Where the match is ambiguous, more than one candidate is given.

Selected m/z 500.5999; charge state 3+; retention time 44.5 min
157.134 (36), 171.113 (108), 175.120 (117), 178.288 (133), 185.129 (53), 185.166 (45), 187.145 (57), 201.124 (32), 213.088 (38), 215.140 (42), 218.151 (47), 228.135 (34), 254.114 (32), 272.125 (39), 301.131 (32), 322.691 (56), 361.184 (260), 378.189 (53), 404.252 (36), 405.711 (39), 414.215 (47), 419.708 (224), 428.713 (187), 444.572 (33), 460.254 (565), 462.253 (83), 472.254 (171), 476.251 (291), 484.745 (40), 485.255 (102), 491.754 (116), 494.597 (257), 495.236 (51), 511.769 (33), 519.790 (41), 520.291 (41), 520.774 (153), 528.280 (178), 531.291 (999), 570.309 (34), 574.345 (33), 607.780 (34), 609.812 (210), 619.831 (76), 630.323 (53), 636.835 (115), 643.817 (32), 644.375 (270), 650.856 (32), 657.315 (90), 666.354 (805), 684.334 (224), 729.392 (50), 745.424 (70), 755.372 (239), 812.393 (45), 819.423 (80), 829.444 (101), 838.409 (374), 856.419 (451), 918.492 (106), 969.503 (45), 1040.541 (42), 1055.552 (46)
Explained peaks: 157.134 int. LA-CO | 171.113 int. AV | 175.120 y1 | 185.129 int. LA | 187.145 int. TL-CO | 201.124 int. VT | 213.088 int. PD | 215.140 int. TL | 322.691 y6 2+ | 361.184 y3 | 378.189 b7 2+ | 419.708 b8-H2O 2+ | 428.713 b8 2+ | 460.254 y4 | 472.254 b4 | 476.251 b9-H2O 2+ | 485.255 b9 2+ | 494.597 p-H2O 3+ | 511.769 b10-H2O 2+ | 520.774 b10 2+ | 531.291 y5 | 570.309 b11 2+ | 644.375 y6 | 684.334 b6 | 745.424 y7 | 755.372 b7 | 838.409 b8-H2O | 856.419 b8 | 969.503 b9 | 1040.541 b10
Candidate: RDVTPDATLAVADR
Probability correct: 99%
Modified residues: none; Elemental formula: C62H106N20O23; Theoretical neutral mass: 1498.7740 Da; Precursor mass error: +2.6 ppm; Intensity explained: 65%; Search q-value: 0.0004; From protein: Molybdopterin adenylyltransferase (mog, P0AF04); Species: Escherichia coli; Observed mass: 1498.778 Da; Order taken from the database: R1-T4, P5-D6, A12-D13

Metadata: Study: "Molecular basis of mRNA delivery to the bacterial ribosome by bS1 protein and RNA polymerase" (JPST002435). Material from Escherichia coli was analysed. Sample details: fraction: peptide SEC fraction 11. Proteolysis was carried out with trypsin. Spectra from Orbitrap Fusion Lumos, fragmentation method HCD.